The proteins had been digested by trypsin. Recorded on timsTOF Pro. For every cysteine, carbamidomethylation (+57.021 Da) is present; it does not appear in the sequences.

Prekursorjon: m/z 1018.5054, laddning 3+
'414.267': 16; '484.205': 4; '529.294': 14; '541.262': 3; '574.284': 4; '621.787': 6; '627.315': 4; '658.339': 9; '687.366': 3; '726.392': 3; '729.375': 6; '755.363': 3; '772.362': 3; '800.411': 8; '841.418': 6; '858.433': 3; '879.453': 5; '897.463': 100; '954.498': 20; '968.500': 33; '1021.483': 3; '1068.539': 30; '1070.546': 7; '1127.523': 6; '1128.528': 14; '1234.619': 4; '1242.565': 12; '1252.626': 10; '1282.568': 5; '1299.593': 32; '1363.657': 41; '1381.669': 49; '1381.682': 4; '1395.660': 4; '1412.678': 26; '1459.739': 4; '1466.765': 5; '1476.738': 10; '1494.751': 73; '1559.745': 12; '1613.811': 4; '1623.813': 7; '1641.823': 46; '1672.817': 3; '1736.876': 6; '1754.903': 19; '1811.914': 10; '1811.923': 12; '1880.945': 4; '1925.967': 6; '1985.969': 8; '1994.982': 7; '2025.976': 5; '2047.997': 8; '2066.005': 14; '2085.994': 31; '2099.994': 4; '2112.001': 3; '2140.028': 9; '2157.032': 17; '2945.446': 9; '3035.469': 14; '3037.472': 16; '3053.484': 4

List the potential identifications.
- DIFGTGHLINPSELFLGNCAPAAEDPVAK | 99%

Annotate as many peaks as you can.
y4 at 414.267, internal-PAAED at 484.205, y5 at 529.294, internal-PSELF at 574.284, y12^2 at 621.787, y6 at 658.339, internal-PSELFL at 687.366, y7 at 729.375, y8 at 800.411, b8 at 841.418, y9-H2O at 879.453, y9 at 897.463, b9 at 954.498, y10 at 968.500, b10 at 1068.539, y11 at 1128.528, b12-H2O at 1234.619, y12 at 1242.565, b12 at 1252.626, y13-NH3 at 1282.568, y13 at 1299.593, b13-H2O at 1363.657, b13 at 1381.669, y14-NH3 at 1395.660, y14 at 1412.678, a14 at 1466.765, b14-H2O at 1476.738, b14 at 1494.751, y15 at 1559.745, b15-H2O at 1623.813, b15 at 1641.823, y16 at 1672.817, b16 at 1754.903, b17 at 1811.923, b18 at 1925.967, y19 at 1985.969, b19 at 2085.994, y20 at 2099.994, b20 at 2157.032, prec at 3053.484